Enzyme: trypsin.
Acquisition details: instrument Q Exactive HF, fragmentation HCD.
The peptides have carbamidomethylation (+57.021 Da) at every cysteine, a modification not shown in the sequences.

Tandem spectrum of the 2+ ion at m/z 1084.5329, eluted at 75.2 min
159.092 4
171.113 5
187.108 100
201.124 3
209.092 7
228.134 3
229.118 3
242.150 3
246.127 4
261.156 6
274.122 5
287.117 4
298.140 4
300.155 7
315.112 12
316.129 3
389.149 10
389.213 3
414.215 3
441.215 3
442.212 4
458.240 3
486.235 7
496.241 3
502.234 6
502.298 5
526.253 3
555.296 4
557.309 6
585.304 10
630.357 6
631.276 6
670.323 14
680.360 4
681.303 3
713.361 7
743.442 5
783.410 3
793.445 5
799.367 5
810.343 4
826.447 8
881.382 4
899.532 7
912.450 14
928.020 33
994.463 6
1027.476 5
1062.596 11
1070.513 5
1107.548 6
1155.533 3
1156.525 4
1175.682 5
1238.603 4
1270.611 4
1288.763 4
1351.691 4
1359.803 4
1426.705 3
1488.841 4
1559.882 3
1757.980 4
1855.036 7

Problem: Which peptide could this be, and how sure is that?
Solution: GIEWVQIDEPALCLDLEPA (confident)

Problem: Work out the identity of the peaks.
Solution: 159.092 imm. W; 171.113 b2; 187.108 y2; 201.124 ID-CO internal; 228.134 VQ internal; 229.118 ID internal; 242.150 QI internal; 246.127 LC-CO internal; 274.122 LC internal; 298.140 y3-H2O; 300.155 b3; 316.129 EW internal; 389.149 CLD internal; 414.215 WVQ internal; 442.212 PALC internal; 458.240 a4; 486.235 b4; 502.234 LCLD internal; 526.253 y5-H2O; 555.296 PALCL internal; 557.309 a5; 585.304 b5; 670.323 PALCLD internal; 713.361 b6; 799.367 y7-H2O; 826.447 b7; 912.450 y8-H2O; 1070.513 b9; 1238.603 b11; 1351.691 b12

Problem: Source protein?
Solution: 5-methyltetrahydropteroyltriglutamate--homocysteine methyltransferase (metE, Q0K0V6), residues 197 to 215.

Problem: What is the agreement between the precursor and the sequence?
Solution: Theoretical m/z 1084.5326; mass error +0.2 ppm.